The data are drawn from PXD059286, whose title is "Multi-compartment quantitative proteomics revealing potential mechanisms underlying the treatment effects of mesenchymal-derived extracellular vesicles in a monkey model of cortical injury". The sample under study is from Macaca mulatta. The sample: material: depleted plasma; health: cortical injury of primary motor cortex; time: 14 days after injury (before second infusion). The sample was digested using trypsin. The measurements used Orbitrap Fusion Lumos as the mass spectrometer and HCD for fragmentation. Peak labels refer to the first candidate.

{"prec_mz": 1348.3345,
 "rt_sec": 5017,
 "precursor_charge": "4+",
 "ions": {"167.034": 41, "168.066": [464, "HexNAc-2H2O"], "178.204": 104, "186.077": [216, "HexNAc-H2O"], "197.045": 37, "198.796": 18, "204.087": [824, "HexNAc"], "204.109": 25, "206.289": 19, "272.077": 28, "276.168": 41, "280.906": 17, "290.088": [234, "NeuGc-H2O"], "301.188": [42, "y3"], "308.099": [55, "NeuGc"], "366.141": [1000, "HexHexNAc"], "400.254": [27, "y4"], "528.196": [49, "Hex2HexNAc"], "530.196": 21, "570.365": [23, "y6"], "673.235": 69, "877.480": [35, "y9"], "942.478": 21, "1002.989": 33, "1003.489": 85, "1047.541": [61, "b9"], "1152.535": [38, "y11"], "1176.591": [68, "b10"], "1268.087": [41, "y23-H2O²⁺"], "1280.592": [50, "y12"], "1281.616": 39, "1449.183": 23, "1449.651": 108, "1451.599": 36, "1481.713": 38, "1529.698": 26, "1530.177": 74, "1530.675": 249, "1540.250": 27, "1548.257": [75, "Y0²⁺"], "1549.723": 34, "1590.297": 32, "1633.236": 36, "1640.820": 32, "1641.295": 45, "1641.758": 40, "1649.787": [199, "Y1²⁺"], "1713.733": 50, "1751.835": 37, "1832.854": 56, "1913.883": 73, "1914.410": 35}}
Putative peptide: LSVDKNQYVEPEN[Glycan:HexNAc5Hex6NeuGc1]VTVQC[Carbamidomethyl]DSGYGIVGPK
Confidence: 0.90
PTMs: an N-glycan of composition HexNAc5Hex6NeuGc1 on N13 and carbamidomethylation on C18
Molecular formula: C221H353N41O111S
Calculated mass: 5389.2959 Da
Error: +2.4 ppm
Matched intensity: 68%
Backbone bonds with an ion: 8 of 27
Residues the ladder does not order: L1-V9, P11-V16, C18-D19, S20-Y22, G23-I24, G26-K28